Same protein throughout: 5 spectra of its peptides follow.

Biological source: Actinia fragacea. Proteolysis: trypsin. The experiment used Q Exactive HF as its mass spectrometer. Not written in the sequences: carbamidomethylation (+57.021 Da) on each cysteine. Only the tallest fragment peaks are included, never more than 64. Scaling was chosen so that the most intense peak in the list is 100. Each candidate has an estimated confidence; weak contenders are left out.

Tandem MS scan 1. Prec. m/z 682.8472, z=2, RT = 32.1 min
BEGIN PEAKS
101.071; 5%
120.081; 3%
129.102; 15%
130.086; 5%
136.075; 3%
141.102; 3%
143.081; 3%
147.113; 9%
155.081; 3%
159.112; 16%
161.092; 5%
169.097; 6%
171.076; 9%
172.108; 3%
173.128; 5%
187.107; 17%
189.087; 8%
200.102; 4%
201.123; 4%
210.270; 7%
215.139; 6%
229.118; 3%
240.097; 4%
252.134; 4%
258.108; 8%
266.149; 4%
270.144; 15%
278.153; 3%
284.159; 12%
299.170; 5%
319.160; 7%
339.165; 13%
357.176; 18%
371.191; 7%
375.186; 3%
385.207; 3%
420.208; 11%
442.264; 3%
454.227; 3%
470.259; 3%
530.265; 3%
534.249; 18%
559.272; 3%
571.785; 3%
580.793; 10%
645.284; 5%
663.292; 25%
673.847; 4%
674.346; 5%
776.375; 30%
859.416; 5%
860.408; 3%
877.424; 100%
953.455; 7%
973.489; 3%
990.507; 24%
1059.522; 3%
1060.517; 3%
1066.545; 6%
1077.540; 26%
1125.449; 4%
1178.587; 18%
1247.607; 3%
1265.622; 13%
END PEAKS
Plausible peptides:
1. VSTSITLENTGDK (prob. 99%)
Identified fragments: 147.113 = y1 +K, 319.160 = y3 +GD, 420.208 = y4 +T, 534.249 = y5 +N, 663.292 = y6 +E, 776.375 = y7 +L, 877.424 = y8 +T, 990.507 = y9 +I, 1077.540 = y10 +S, 1178.587 = y11 +T, 1265.622 = y12 +S, 187.107 = b2 +VS, 375.186 = b4 +TS, 129.102 = y1-H2O, 130.086 = y1-NH3, 645.284 = y6-H2O, 859.416 = y8-H2O, 973.489 = y9-NH3, 1059.522 = y10-H2O, 1060.517 = y10-NH3, 530.265 = y10-H2O^2+, 580.793 = y11-H2O^2+, 1247.607 = y12-H2O, 169.097 = b2-H2O, 270.144 = b3-H2O, 357.176 = b4-H2O, 470.259 = b5-H2O, 159.112 = a2, 673.847 = parent-H2O^2+, 161.092 = internal ST-CO, 171.076 = internal ST-H2O, 173.128 = internal SI-CO, 189.087 = internal ST, 201.123 = internal SI, 215.139 = internal IT, 674.346 = parent-H2O^2+ 13C

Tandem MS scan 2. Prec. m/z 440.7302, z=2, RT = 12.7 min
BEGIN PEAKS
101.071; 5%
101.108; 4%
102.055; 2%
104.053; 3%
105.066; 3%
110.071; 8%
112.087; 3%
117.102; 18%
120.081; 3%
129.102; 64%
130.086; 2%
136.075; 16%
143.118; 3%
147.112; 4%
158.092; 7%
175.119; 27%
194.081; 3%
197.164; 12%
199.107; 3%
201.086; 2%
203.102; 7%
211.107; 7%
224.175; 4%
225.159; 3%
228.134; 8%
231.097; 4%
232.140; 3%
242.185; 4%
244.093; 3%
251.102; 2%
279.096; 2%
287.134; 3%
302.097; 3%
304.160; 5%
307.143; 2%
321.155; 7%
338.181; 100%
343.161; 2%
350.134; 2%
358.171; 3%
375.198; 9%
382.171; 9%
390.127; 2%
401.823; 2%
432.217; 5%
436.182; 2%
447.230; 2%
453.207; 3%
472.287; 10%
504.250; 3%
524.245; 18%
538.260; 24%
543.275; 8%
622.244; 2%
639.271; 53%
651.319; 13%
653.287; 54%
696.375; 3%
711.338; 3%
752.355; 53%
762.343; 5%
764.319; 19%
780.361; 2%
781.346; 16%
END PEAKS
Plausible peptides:
1. KLDADYR (prob. 99%)
Identified fragments: 175.119 = y1 +R, 338.181 = y2 +Y, 453.207 = y3 +D, 524.245 = y4 +A, 639.271 = y5 +D, 752.355 = y6 +L, 242.185 = b2 +KL, 543.275 = b5 +DAD, 158.092 = y1-NH3, 321.155 = y2-NH3, 436.182 = y3-NH3, 622.244 = y5-NH3, 224.175 = b2-H2O, 225.159 = b2-NH3, 101.108 = a1, 432.217 = parent-NH3^2+, 251.102 = internal DY-CO, 279.096 = internal DY, 302.097 = internal DAD, 350.134 = internal ADY, 112.087 = imm. R-NH3, 136.075 = imm. Y
Probable co-eluting peptide: VQDYAER, charge 2, m/z 440.71; its peaks: 228.134 = b2, 304.160 = y2, 343.161 = b3, 375.198 = y3, 538.260 = y4, 653.287 = y5, 781.346 = y6

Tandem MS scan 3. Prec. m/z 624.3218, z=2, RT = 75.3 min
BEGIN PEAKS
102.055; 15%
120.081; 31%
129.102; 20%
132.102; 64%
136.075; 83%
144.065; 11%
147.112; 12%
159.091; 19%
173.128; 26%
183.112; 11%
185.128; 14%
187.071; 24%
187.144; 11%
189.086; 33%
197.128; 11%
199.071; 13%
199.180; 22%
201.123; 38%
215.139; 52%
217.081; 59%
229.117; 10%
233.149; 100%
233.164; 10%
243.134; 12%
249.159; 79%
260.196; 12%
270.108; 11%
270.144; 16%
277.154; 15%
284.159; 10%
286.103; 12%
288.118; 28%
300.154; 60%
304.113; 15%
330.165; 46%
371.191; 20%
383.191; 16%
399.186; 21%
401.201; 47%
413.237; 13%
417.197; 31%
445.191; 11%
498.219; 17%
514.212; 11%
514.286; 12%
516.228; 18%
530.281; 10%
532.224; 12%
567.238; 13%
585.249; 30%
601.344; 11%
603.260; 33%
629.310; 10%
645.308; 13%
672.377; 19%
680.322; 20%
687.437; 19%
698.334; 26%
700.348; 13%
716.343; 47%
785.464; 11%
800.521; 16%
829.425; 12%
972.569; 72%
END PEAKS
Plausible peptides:
1. LSSEIDAIADTL (prob. 99%)
Identified fragments: 132.102 = y1 +L, 233.149 = y2 +T, 201.123 = b2 +LS, 417.197 = b4 +SE, 530.281 = b5 +I, 645.308 = b6 +D, 716.343 = b7 +A, 829.425 = b8 +I, 215.139 = y2-H2O, 330.165 = y3-H2O, 401.201 = y4-H2O, 514.286 = y5-H2O, 700.348 = y7-H2O, 183.112 = b2-H2O, 270.144 = b3-H2O, 399.186 = b4-H2O, 698.334 = b7-H2O, 173.128 = a2, 270.108 = internal ADT-H2O, 286.103 = internal SSE-H2O, 288.118 = internal ADT, 300.154 = internal IDA, 304.113 = internal SSE, 371.191 = internal DAIA, 413.237 = internal IDAI, 445.191 = internal SEID, 102.055 = imm. E

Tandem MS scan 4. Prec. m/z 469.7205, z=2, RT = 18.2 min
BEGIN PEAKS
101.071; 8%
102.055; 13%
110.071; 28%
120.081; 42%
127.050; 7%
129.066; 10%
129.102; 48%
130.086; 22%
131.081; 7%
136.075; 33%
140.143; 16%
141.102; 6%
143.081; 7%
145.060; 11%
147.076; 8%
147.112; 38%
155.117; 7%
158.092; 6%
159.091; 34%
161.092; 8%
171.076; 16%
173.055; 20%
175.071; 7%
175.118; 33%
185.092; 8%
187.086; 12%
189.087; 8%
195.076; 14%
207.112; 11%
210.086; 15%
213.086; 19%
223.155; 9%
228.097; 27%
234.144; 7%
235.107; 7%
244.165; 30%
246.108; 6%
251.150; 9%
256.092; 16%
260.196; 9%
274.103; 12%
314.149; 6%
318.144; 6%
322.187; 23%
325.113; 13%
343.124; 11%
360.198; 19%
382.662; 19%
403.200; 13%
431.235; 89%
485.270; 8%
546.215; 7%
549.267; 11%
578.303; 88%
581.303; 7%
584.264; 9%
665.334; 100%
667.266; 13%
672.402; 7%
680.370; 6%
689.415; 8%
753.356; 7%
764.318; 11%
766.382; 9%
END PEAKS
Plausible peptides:
1. DGTSFANAR (prob. 99%)
Identified fragments: 175.118 = y1 +R, 360.198 = y3 +NA, 431.235 = y4 +A, 578.303 = y5 +F, 665.334 = y6 +S, 766.382 = y7 +T, 173.055 = b2 +DG, 274.103 = b3 +T, 764.318 = b8, 158.092 = y1-NH3, 403.200 = y8-H2O^2+, 256.092 = b3-H2O, 343.124 = b4-H2O, 145.060 = a2, 246.108 = a3, 161.092 = internal TS-CO, 171.076 = internal TS-H2O, 189.087 = internal TS, 207.112 = internal SF-CO, 235.107 = internal SF, 120.081 = imm. F

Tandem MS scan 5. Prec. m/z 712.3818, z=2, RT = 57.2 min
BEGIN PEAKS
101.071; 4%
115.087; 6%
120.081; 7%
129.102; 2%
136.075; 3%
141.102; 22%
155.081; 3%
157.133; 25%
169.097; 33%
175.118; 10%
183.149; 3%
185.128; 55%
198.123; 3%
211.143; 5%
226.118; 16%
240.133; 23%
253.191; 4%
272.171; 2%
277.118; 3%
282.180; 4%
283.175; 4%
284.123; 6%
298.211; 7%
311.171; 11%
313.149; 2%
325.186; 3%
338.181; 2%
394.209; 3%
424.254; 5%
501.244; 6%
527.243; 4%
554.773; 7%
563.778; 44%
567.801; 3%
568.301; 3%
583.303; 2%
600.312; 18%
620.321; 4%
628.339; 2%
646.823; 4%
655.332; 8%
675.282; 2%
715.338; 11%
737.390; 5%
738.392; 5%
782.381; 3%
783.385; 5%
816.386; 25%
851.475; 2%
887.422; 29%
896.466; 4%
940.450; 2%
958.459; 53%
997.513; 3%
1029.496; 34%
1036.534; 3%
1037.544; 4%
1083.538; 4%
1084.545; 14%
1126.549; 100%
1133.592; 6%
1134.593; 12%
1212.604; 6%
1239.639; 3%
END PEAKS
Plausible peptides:
1. ALLPAAATDVYYR (prob. 99%)
Identified fragments: 175.118 = y1 +R, 338.181 = y2 +Y, 501.244 = y3 +Y, 600.312 = y4 +V, 715.338 = y5 +D, 816.386 = y6 +T, 887.422 = y7 +A, 958.459 = y8 +A, 1029.496 = y9 +A, 1126.549 = y10 +P, 563.778 = y10^2+, 1239.639 = y11 +L, 620.321 = y11^2+, 185.128 = b2 +AL, 298.211 = b3 +L, 940.450 = y8-H2O, 554.773 = y10-H2O^2+, 157.133 = a2, 141.102 = internal PA-CO, 169.097 = internal PA, 183.149 = internal LP-CO, 211.143 = internal LP, 240.133 = internal PAA, 282.180 = internal LPA, 311.171 = internal PAAA, 527.243 = internal PAAATD, 136.075 = imm. Y

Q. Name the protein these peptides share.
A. Dolichyl-diphosphooligosaccharide--protein glycosyltransferase subunit 1 (LOC116290634, A0A6P8HEY9, Actinia tenebrosa).

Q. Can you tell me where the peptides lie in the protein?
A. VSTSITLENTGDK (48-60), ALLPAAATDVYYR (278-290), DGTSFANAR (504-512), KLDADYR (514-520), LSSEIDAIADTL (592-603).

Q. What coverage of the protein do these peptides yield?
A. 9% of the protein: 54 of 603 residues.